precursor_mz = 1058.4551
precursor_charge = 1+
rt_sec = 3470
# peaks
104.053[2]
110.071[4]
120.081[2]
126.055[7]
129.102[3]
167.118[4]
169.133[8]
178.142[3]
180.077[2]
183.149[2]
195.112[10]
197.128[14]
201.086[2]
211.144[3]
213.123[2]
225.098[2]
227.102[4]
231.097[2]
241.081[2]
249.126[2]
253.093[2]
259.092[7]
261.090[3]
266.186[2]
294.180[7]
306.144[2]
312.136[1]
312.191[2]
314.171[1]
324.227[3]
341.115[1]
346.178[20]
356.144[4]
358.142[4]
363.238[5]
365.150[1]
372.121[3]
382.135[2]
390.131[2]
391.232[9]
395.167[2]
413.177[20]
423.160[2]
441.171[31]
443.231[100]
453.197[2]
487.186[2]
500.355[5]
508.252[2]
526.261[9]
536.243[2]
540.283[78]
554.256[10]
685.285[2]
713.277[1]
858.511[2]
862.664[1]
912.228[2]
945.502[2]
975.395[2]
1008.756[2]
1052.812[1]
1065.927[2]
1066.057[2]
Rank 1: EEMEPPPVM (confident)
Precursor error: +1.7 ppm; Intensity explained: 63%; Backbone bonds with an ion: 6 of 8; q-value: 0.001
Fragment annotation:
| m/z | ion |
|---|---|
| 443.231 | y4 |
| 540.283 | y5 |
| 346.178 | y3 |
| 197.128 | int(PV) |
| 195.112 | int(PP) |
| 391.232 | int(PPPV) |
| 169.133 | int(PV-CO) |
| 259.092 | b2 |
| 294.180 | int(PPV) |
| 227.102 | int(EP) |
| 358.142 | int(MEP) |
| 167.118 | int(PP-CO) |
| 261.090 | int(EM) |
| 249.126 | y2 |
| 104.053 | imm(M) |
| 390.131 | b3 |
| 231.097 | a2 |
| 685.285 | a6 |
| 487.186 | int(EMEP) |
| 713.277 | b6 |

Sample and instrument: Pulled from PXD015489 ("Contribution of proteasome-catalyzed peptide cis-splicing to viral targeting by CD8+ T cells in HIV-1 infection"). The sample comes from Homo sapiens. Undigested sample; no protease applied. Mass spectrometer: Orbitrap Fusion Lumos.